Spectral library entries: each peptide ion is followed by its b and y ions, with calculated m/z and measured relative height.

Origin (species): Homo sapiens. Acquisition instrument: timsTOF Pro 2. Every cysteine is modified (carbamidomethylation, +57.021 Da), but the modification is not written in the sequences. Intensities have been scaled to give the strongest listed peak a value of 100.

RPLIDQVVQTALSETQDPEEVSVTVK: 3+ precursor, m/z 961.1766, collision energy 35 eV
347.229 [35] (y3+)
362.211 [77] (b6++)
446.297 [16] (y4+)
533.329 [39] (y5+)
575.833 [13] (b10++)
611.351 [48] (b11++)
615.814 [48] (y11++)
632.398 [33] (y6+)
666.338 [22] (y12++)
667.893 [47] (b12++)
711.409 [68] (b13++)
761.440 [29] (y7+)
774.375 [34] (y14++)
775.930 [15] (b14++)
822.483 [39] (b7+)
826.454 [87] (b15++)
890.483 [29] (y8+)
890.484 [100] (b16++)
916.960 [41] (y17++)
921.552 [34] (b8+)
947.997 [42] (b17++)
980.989 [28] (y18++)
987.536 [41] (y9+)
1061.045 [20] (b19++)
1102.563 [31] (y10+)
1150.658 [32] (b10+)
1175.100 [9] (b21++)
1218.616 [42] (b22++)
1221.695 [27] (b11+)
1230.621 [13] (y11+)
1268.151 [29] (b23++)
1331.669 [23] (y12+)
1334.779 [7] (b12+)
1421.811 [26] (b13+)
1460.712 [16] (y13+)
1547.744 [7] (y14+)

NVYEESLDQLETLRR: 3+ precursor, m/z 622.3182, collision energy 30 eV
214.119 [5] (b2+)
377.182 [10] (b3+)
458.272 [18] (y7++)
515.786 [15] (y8++)
615.844 [12] (y10++)
674.394 [5] (y5+)
680.365 [13] (y11++)
744.886 [16] (y12++)
826.418 [100] (y13++)
915.537 [12] (y7+)
950.410 [7] (b8+)

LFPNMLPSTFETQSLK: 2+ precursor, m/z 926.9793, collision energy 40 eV
261.160 [20] (b2+)
472.255 [13] (b4+)
576.335 [25] (y5+)
603.296 [52] (b5+)
705.378 [16] (y6+)
716.380 [100] (b6+)
852.446 [22] (y7+)
953.494 [18] (y8+)
1040.526 [14] (y9+)
1137.579 [67] (y10+)
1250.663 [15] (y11+)
1592.799 [25] (y14+)
1593.762 [24] (b14+)

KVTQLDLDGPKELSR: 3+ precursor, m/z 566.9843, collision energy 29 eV
262.151 [54] (y2+)
365.216 [64] (y6++)
393.727 [62] (y7++)
504.278 [63] (y4+)
507.783 [55] (y9++)
598.338 [16] (b11++)
621.838 [34] (y11++)
632.373 [21] (y5+)
685.388 [35] (b6+)
685.867 [56] (y12++)
729.425 [20] (y6+)
736.391 [100] (y13++)
785.925 [53] (y14++)
786.447 [54] (y7+)
901.474 [24] (y8+)
913.499 [30] (b8+)
970.520 [32] (b9+)
1014.558 [35] (y9+)

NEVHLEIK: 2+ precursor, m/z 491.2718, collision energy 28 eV
244.093 [29] (b2+)
260.197 [25] (y2+)
343.161 [13] (b3+)
389.239 [15] (y3+)
480.220 [25] (b4+)
502.324 [23] (y4+)
593.304 [13] (b5+)
639.382 [51] (y5+)
722.347 [28] (b6+)
738.451 [100] (y6+)
835.431 [26] (b7+)
867.493 [13] (y7+)

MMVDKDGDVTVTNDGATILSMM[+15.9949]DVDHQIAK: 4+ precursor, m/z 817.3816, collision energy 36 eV
263.088 [39] (b2+)
331.234 [19] (y3+)
362.157 [23] (b3+)
446.681 [29] (b8++)
459.293 [18] (y4+)
463.241 [40] (y8++)
477.184 [27] (b4+)
496.215 [64] (b9++)
546.739 [35] (b10++)
596.273 [56] (b11++)
596.352 [12] (y5+)
602.278 [50] (y10++)
605.279 [22] (b5+)
645.794 [45] (y11++)
646.797 [26] (b12++)
702.336 [48] (y12++)
711.378 [21] (y6+)
720.305 [6] (b6+)
758.879 [50] (y13++)
761.332 [38] (b14++)
777.327 [17] (b7+)
789.842 [12] (b15++)
809.402 [35] (y14++)
810.447 [37] (y7+)
825.361 [34] (b16++)
844.921 [25] (y15++)
873.432 [73] (y16++)
875.885 [34] (b17++)
892.354 [30] (b8+)
925.474 [13] (y8+)
930.945 [52] (y17++)
932.427 [55] (b18++)
987.967 [76] (y18++)
988.969 [71] (b19++)
991.422 [34] (b9+)
1038.490 [100] (y19++)
1088.025 [38] (y20++)
1092.470 [25] (b10+)
1138.548 [40] (y21++)
1191.538 [21] (b11+)
1203.550 [28] (y10+)
1290.582 [5] (y11+)
1292.586 [18] (b12+)
1403.666 [23] (y12+)
1516.750 [31] (y13+)
1617.797 [33] (y14+)

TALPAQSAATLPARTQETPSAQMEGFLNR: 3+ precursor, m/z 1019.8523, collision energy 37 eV
286.176 [56] (b3+)
454.266 [32] (b5+)
582.325 [17] (b6+)
606.336 [19] (y5+)
625.303 [100] (y11++)
675.827 [46] (y12++)
725.904 [52] (b15++)
740.394 [52] (b8+)
789.934 [30] (b16++)
811.431 [40] (b9+)
866.419 [42] (y7+)
1016.997 [38] (y18++)
1025.563 [19] (b11+)
1073.539 [44] (y19++)
1096.569 [16] (b22++)
1124.063 [29] (y20++)
1159.582 [35] (y21++)
1226.610 [25] (b24++)
1238.616 [41] (y23++)
1249.599 [35] (y11+)
1302.645 [37] (y24++)
1350.647 [39] (y12+)
1386.690 [9] (y26++)
1479.690 [37] (y13+)

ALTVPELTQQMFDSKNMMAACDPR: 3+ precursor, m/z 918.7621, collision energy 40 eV
272.172 [100] (y2+)
286.176 [18] (b3+)
385.245 [51] (b4+)
476.196 [29] (y8++)
482.297 [24] (b5+)
547.229 [12] (y4+)
611.340 [12] (b6+)
618.266 [27] (y5+)
640.781 [40] (y11++)
689.304 [29] (y6+)
698.294 [43] (y12++)
724.424 [24] (b7+)
825.472 [12] (b8+)
837.349 [33] (y14++)
901.378 [14] (y15++)
953.530 [29] (b9+)
965.407 [27] (y16++)
1015.931 [22] (y17++)
1065.427 [25] (y9+)
1072.473 [42] (y18++)
1136.995 [36] (y19++)
1185.521 [99] (y20++)
1193.522 [32] (y10+)
1235.055 [44] (y21++)
1242.057 [20] (b22++)
1280.554 [21] (y11+)
1285.579 [57] (y22++)
1395.581 [19] (y12+)
1673.690 [5] (y14+)

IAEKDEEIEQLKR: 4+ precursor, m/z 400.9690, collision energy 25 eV
303.214 [28] (y2+)
337.203 [37] (y5++)
393.745 [39] (y6++)
416.298 [25] (y3+)
458.267 [24] (y7++)
522.788 [19] (y8++)
544.357 [45] (y4+)
557.293 [20] (b5+)
580.301 [47] (y9++)
644.349 [51] (y10++)
673.399 [100] (y5+)
708.870 [33] (y11++)
744.389 [24] (y12++)
786.483 [20] (y6+)
815.378 [24] (b7+)
915.526 [33] (y7+)
1044.568 [19] (y8+)
1159.595 [19] (y9+)

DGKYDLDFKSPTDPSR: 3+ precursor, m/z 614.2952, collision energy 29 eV
336.669 [56] (y6++)
359.204 [8] (y3+)
380.185 [60] (y7++)
474.231 [9] (y4+)
517.767 [64] (y9++)
575.278 [42] (y5+)
575.280 [42] (y10++)
579.241 [8] (b5+)
631.822 [43] (y11++)
672.331 [100] (y6+)
684.328 [45] (b12++)
689.336 [47] (y12++)
692.325 [18] (b6+)
741.841 [79] (b13++)
759.363 [80] (y7+)
770.868 [70] (y13++)
807.352 [61] (b7+)
863.426 [9] (y15++)
887.458 [21] (y8+)
954.420 [18] (b8+)
1082.515 [31] (b9+)
1169.547 [34] (b10+)

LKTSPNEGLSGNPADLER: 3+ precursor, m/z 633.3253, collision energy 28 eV
242.186 [20] (b2+)
350.685 [24] (y6++)
407.706 [24] (y7++)
414.217 [25] (b8++)
417.246 [15] (y3+)
430.266 [44] (b4+)
436.217 [15] (y8++)
479.733 [28] (y9++)
514.275 [39] (b10++)
532.273 [23] (y4+)
542.785 [18] (b11++)
564.786 [21] (y11++)
599.807 [41] (b12++)
603.310 [12] (y5+)
641.362 [15] (b6+)
648.333 [19] (b13++)
700.362 [100] (y6+)
734.855 [16] (y14++)
741.365 [21] (b15++)
770.404 [15] (b7+)
814.405 [15] (y7+)
827.426 [25] (b8+)
828.895 [22] (y16++)
871.427 [21] (y8+)
892.942 [19] (y17++)
940.510 [16] (b9+)
958.459 [17] (y9+)
1027.542 [7] (b10+)
1071.543 [7] (y10+)
1084.563 [7] (b11+)
1128.564 [8] (y11+)
1198.606 [50] (b12+)

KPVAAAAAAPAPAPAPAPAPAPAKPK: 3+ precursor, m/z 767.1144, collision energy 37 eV
244.166 [39] (y2+)
376.227 [83] (b9++)
396.261 [31] (b4+)
424.753 [48] (b10++)
438.769 [70] (y9++)
460.272 [43] (b11++)
467.298 [49] (b5+)
508.798 [54] (b12++)
522.814 [100] (y11++)
538.335 [28] (b6+)
540.350 [41] (y5+)
544.317 [44] (b13++)
558.332 [81] (y12++)
592.843 [60] (b14++)
606.859 [88] (y13++)
609.372 [39] (b7+)
611.388 [33] (y6+)
628.362 [45] (b15++)
680.409 [35] (b8+)
690.904 [28] (y15++)
708.440 [40] (y7+)
712.406 [60] (b17++)
751.446 [59] (b9+)
774.948 [48] (y17++)
779.477 [26] (y8+)
810.467 [77] (y18++)
845.986 [43] (y19++)
876.530 [42] (y9+)
919.536 [67] (b11+)
947.567 [26] (y10+)
988.060 [73] (y23++)
1044.620 [55] (y11+)
1087.626 [44] (b13+)
1115.657 [21] (y12+)
1212.710 [51] (y13+)
1255.716 [36] (b15+)

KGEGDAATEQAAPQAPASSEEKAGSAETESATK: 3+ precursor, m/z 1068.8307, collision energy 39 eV
319.198 [100] (y3+)
859.379 [32] (b9+)
925.934 [57] (y19++)
1077.501 [15] (b22++)
1113.019 [76] (b23++)
1129.512 [65] (b12+)
1141.530 [84] (b24++)
1425.661 [68] (b15+)